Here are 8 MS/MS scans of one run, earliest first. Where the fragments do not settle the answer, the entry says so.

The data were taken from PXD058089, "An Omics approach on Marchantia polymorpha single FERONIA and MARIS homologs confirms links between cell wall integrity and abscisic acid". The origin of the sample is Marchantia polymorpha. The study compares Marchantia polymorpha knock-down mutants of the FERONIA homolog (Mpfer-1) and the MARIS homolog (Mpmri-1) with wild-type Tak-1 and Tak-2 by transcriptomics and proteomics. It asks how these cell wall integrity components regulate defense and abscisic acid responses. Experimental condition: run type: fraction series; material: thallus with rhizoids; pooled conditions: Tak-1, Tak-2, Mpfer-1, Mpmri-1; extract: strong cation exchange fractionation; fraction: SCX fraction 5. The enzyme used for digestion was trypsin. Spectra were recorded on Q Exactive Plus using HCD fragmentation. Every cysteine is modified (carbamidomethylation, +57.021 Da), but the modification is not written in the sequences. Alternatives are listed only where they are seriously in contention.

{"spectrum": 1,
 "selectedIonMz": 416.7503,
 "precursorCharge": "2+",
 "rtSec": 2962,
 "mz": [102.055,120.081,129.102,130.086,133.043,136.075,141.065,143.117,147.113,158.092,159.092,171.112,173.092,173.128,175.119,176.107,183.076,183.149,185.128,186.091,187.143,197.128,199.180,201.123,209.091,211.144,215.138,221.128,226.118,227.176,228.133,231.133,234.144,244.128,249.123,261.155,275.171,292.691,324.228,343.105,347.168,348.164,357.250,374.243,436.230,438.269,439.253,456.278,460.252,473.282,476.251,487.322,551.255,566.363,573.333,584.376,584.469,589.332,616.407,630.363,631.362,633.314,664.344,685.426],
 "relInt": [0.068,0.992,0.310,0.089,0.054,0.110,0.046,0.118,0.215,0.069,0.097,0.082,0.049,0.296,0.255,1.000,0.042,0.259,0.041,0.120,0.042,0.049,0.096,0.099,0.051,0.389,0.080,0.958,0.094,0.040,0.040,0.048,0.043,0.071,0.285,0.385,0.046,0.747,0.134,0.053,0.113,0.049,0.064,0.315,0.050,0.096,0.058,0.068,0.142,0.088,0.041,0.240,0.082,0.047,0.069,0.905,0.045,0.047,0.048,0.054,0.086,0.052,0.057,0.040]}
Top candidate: FTPLLNK 99%
Modified residues: none; Error: +0.7 ppm; Bond coverage: 6 of 6; Species: Marchantia polymorpha
Ion assignments: 120.081 [immonium F], 221.128 [a2], 584.376 [y5], 292.691 [y5++], 211.144 [PL internal], 261.155 [y2], 374.243 [y3], 129.102 [y1-H2O], 249.123 [b2], 183.149 [PL-CO internal], 487.322 [y4], 147.113 [y1], 324.228 [PLL internal], 438.269 [PLLN internal], 199.180 [LL-CO internal], 130.086 [y1-NH3], 244.128 [y2-NH3], 227.176 [LL internal], 685.426 [y6], 228.133 [LN internal]

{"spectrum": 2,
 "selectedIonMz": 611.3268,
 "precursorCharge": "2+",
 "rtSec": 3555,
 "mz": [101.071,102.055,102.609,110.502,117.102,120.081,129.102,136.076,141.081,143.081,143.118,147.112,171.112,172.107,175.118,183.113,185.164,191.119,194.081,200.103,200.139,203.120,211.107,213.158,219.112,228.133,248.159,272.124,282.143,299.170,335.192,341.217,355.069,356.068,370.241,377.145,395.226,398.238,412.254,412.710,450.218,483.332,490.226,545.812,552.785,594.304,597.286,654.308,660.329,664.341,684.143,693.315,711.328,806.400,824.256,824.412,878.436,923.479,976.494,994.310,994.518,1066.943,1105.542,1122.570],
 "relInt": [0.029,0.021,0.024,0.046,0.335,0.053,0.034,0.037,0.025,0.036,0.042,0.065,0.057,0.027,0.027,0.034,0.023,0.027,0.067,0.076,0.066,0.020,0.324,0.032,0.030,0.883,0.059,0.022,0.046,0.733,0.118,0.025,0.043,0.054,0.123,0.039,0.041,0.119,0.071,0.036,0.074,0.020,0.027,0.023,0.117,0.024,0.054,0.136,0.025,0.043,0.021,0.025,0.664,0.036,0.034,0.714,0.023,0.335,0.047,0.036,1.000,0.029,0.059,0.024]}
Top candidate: VQAVLGGFDSTK 99%
Modified residues: none; Error: -0.9 ppm; Bond coverage: 11 of 11
Ion assignments: 994.518 [y10], 228.133 [b2], 299.170 [b3], 824.412 [y8], 711.328 [y7], 923.479 [y9], 211.107 [b2-NH3], 654.308 [y6], 370.241 [a4], 398.238 [b4], 335.192 [y3], 552.785 [y11-H2O++], 200.103 [QA internal], 450.218 [y4], 412.254 [QAVL internal], 200.139 [a2], 147.112 [y1], 248.159 [y2], 1105.542 [y11-NH3], 171.112 [AV internal], 597.286 [y5], 120.081 [immonium F], 282.143 [b3-NH3], 143.118 [AV-CO internal], 377.145 [GGFD internal], 412.710 [y8++], 806.400 [y8-H2O], 129.102 [y1-H2O], 213.158 [VL internal], 101.071 [immonium Q], 172.107 [QA-CO internal], 341.217 [AVLG internal], 693.315 [y7-H2O], 1122.570 [y11], 185.164 [VL-CO internal]

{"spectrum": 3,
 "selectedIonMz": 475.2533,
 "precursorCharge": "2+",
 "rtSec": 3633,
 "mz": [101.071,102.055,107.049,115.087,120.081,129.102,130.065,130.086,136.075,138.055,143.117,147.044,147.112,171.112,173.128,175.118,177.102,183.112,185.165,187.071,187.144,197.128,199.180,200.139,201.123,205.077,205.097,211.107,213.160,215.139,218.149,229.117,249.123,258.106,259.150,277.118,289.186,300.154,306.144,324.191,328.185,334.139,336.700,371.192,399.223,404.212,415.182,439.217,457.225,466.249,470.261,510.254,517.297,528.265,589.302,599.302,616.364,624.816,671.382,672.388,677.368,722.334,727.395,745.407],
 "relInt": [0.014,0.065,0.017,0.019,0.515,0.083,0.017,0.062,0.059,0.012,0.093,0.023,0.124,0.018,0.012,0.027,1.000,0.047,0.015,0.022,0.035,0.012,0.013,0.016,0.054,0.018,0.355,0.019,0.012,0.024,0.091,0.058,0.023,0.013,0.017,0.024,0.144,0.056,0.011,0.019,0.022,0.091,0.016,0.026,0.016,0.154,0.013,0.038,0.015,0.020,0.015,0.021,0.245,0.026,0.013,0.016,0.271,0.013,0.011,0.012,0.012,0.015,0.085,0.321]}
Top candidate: GFEVLDAAK 50%; else GFEVIDAAK 50%
The I/L forms fit the peaks equally well.
Ion assignments, taking the likeliest candidate: 177.102 [a2], 120.081 [immonium F], 205.097 [b2], 745.407 [y7], 616.364 [y6], 517.297 [y5], 404.212 [y4], 289.186 [y3], 147.112 [y1], 218.149 [y2], 334.139 [b3], 727.395 [y7-H2O], 129.102 [y1-H2O], 102.055 [immonium E], 130.086 [y1-NH3], 229.117 [EV internal], 300.154 [LDA internal], 201.123 [y2-NH3], 371.192 [LDAA internal], 277.118 [FE internal], 249.123 [FE-CO internal], 187.071 [DA internal], 328.185 [VLD internal], 466.249 [precursor-H2O++], 211.107 [EV-H2O internal], 259.150 [y5++], 399.223 [VLDA internal], 200.139 [y2-H2O], 185.165 [VL-CO internal], 457.225 [EVLD internal], 258.106 [DAA internal], 213.160 [VL internal], 306.144 [a3]

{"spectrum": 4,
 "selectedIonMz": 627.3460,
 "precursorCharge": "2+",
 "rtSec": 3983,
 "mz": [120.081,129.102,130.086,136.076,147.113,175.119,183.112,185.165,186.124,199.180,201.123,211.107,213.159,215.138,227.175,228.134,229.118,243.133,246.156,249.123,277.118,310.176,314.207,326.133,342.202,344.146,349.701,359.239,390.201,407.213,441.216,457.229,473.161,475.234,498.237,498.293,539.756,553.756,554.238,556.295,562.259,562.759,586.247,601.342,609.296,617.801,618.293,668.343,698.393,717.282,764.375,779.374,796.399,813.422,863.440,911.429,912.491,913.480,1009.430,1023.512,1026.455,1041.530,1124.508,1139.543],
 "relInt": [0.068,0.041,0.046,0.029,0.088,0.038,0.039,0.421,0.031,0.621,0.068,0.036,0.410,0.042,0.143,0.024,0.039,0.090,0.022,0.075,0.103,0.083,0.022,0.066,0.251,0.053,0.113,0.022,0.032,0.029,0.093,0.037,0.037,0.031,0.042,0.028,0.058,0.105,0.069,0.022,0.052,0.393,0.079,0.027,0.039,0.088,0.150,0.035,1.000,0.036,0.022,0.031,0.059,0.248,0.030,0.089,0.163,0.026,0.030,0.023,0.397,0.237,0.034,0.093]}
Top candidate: VLEVDPGNALAR 99%
Modified residues: none; Error: -0.1 ppm; Bond coverage: 8 of 11
Ion assignments: 698.393 [y7], 185.165 [a2], 213.159 [b2], 342.202 [b3], 813.422 [y8], 1041.530 [y10], 912.491 [y9], 349.701 [y7++], 243.133 [LE internal], 201.123 [EV-CO internal], 326.133 [EVD-H2O internal], 796.399 [y8-NH3], 344.146 [EVD internal], 215.138 [LE-CO internal], 229.118 [EV internal], 175.119 [y1], 211.107 [EV-H2O internal], 407.213 [y8++], 601.342 [y6], 1023.512 [y10-H2O], 359.239 [y3], 314.207 [a3], 246.156 [y2], 556.295 [b5]
Probably co-isolated: LLDDQNLMYK, 2+, precursor 626.82. Ions: 147.113 [y1], 227.175 [b2], 310.176 [y2], 441.216 [y3], 457.229 [b4], 668.343 [y5], 911.429 [y7], 1026.455 [y8], 1139.543 [y9]

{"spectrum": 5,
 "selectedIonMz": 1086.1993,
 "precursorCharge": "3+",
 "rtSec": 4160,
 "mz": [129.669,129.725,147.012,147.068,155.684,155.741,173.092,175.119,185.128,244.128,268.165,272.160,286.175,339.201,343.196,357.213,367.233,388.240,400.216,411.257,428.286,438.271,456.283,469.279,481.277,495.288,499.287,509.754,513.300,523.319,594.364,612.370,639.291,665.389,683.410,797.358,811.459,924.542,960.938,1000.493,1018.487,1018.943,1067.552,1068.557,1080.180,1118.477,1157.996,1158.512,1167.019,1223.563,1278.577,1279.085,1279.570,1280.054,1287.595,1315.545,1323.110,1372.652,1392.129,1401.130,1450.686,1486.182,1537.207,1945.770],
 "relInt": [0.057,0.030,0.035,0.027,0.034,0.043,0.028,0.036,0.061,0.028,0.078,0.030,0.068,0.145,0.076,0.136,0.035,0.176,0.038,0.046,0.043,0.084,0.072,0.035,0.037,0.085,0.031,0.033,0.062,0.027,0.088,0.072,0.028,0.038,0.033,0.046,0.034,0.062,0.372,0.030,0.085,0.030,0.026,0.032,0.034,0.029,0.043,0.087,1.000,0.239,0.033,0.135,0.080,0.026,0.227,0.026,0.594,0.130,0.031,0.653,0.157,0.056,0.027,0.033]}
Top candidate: LATAVGVAQLPAEDGNGVGTSASGDAAQGSTDGRR 90%
Modified residues: none; Error: +1.4 ppm; Bond coverage: 16 of 34; Species: Marchantia polymorpha
Ion assignments: 1167.019 [y25++], 1401.130 [y30++], 1323.110 [y28++], 960.938 [y21++], 1223.563 [y26++], 1287.595 [y27++], 388.240 [y3], 1450.686 [y31++], 339.201 [b4-H2O], 357.213 [b4], 1279.085 [y27-NH3++], 1372.652 [y29++], 594.364 [b7-H2O], 1158.512 [y25-NH3++], 1018.487 [y10], 495.288 [b6-H2O], 438.271 [b5-H2O], 268.165 [b3-H2O], 343.196 [ATAV internal], 456.283 [b5], 612.370 [b7], 286.175 [b3], 924.542 [b10], 513.300 [b6], 185.128 [b2], 1486.182 [y32++], 797.358 [y17++], 1157.996 [y25-H2O++], 428.286 [a5], 665.389 [b8-H2O], 175.119 [y1], 811.459 [b9], 1080.180 [precursor-H2O+++], 683.410 [b8], 1278.577 [y27-H2O++], 509.754 [y10++], 1392.129 [y30-H2O++], 1000.493 [y10-H2O], 272.160 [TAV internal], 1118.477 [y24++], 173.092 [AT internal], 639.291 [y13++], 244.128 [ATA internal]

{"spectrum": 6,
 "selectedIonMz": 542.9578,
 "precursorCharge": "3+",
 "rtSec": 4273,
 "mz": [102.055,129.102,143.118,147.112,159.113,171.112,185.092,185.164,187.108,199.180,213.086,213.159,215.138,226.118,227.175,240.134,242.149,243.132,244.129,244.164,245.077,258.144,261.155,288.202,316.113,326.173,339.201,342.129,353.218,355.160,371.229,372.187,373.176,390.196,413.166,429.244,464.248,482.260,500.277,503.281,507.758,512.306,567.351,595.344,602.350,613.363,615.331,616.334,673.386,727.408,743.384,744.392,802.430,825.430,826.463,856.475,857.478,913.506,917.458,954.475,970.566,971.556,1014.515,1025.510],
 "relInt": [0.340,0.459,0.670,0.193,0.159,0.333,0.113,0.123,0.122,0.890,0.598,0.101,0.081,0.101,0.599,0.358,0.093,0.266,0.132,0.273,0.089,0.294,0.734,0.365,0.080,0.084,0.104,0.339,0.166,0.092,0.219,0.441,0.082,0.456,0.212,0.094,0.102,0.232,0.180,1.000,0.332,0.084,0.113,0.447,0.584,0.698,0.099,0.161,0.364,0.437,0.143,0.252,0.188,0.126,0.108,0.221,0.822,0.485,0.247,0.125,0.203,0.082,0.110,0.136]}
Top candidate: EKLEIPDEAVIENK 99%
Modified residues: none; Error: +0.2 ppm; Bond coverage: 11 of 13; Species: Marchantia polymorpha
Ion assignments: 503.281 [y4], 261.155 [y2], 143.118 [AV-CO internal], 213.086 [PD internal], 602.350 [y5], 129.102 [y1-H2O], 390.196 [y3], 595.344 [b5-H2O], 372.187 [y3-H2O], 673.386 [y6], 240.134 [b2-H2O], 102.055 [a1], 342.129 [PDE internal], 171.112 [AV internal], 507.758 [y9++], 258.144 [b2], 243.132 [LE internal], 917.458 [y8], 482.260 [b4-H2O], 371.229 [b3], 413.166 [PDEA internal], 147.112 [y1], 802.430 [y7], 353.218 [b3-H2O], 1025.510 [b9], 244.129 [y2-NH3], 825.430 [b7], 954.475 [b8], 185.164 [VI-CO internal], 185.092 [PD-CO internal], 1014.515 [y9], 213.159 [VI internal], 245.077 [DE internal], 326.173 [IPD internal], 215.138 [LE-CO internal], 316.113 [DEA internal]

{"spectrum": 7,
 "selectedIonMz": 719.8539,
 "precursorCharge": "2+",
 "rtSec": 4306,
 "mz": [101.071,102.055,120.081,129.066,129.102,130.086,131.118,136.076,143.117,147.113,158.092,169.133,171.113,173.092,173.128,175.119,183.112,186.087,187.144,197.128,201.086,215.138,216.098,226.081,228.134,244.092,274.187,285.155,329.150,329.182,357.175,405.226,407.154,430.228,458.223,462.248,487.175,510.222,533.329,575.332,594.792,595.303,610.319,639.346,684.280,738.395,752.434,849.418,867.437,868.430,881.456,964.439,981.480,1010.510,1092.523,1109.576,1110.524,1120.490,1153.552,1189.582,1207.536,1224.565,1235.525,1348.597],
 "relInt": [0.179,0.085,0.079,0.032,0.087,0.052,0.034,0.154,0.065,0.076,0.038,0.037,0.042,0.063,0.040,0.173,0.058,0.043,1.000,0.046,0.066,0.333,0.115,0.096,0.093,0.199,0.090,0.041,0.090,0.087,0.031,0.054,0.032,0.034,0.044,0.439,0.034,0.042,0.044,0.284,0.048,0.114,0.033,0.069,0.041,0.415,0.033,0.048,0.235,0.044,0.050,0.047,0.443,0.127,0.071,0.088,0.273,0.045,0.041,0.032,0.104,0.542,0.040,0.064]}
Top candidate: TLNENEYIGMVR 99%
Modified residues: none; Error: +0.7 ppm; Bond coverage: 10 of 11
Ion assignments: 187.144 [a2], 1224.565 [y10], 981.480 [y8], 462.248 [y4], 738.395 [y6], 215.138 [b2], 575.332 [y5], 1110.524 [y9], 867.437 [y7], 244.092 [NE internal], 175.119 [y1], 136.076 [immonium Y], 216.098 [NE-CO internal], 1207.536 [y10-NH3], 226.081 [NE-H2O internal], 228.134 [LN internal], 274.187 [y2], 329.182 [b3], 102.055 [immonium E], 143.117 [IG-CO internal], 405.226 [y3], 197.128 [b2-H2O], 458.223 [b4], 171.113 [IG internal], 684.280 [b6-NH3], 158.092 [y1-NH3], 430.228 [a4], 487.175 [NENE internal], 407.154 [NEY internal], 357.175 [LNE internal]

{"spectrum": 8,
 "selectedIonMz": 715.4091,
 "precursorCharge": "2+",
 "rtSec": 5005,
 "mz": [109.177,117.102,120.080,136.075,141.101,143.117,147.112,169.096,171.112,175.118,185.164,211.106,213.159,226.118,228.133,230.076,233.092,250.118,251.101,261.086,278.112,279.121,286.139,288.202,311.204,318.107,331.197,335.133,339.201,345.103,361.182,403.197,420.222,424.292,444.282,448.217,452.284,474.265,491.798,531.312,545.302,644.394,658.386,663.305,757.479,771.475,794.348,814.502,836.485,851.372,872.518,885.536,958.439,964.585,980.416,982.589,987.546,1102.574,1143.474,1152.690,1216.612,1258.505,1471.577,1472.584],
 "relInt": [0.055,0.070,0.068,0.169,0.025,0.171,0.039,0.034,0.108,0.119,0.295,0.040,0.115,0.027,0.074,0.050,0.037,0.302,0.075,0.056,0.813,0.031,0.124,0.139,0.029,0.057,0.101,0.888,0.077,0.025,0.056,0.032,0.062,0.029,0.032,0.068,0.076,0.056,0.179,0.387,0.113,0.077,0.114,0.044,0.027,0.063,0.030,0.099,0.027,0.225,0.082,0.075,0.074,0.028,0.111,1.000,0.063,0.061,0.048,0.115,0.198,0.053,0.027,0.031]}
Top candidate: NYGLPAGLLPSTVK 99%
Modified residues: none; Error: +4.2 ppm; Bond coverage: 10 of 13; Species: Marchantia polymorpha
Ion assignments: 982.589 [y10], 335.133 [b3], 278.112 [b2], 531.312 [y5], 250.118 [a2], 491.798 [y10++], 143.117 [GL-CO internal], 136.075 [immonium Y], 286.139 [PST internal], 1152.690 [y12], 658.386 [y13++], 171.112 [GL internal], 814.502 [y8], 339.201 [GLPA internal], 644.394 [y6], 452.284 [PAGLL internal], 885.536 [y9], 448.217 [b4], 420.222 [a4], 318.107 [b3-NH3], 261.086 [b2-NH3], 147.112 [y1], 169.096 [PA internal], 964.585 [y10-H2O], 757.479 [y7], 226.118 [PAG internal], 141.101 [PA-CO internal]